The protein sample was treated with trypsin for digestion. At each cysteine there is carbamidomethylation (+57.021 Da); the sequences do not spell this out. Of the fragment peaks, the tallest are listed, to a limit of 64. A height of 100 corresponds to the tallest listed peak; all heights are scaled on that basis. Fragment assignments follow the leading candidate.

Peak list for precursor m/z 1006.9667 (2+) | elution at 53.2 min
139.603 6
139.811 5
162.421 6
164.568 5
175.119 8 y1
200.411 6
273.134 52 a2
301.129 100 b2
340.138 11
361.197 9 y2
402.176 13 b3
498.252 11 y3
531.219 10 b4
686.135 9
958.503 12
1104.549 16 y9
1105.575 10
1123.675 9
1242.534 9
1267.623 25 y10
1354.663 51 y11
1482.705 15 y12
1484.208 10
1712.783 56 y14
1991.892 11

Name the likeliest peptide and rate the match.
HYTEQSYFTTSVAHWR - 99%

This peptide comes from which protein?
4Fe-4S binding protein (porD, G5EAS0, Helicobacter pylori), residues 32 to 47; number of other genes with the same peptide: 4.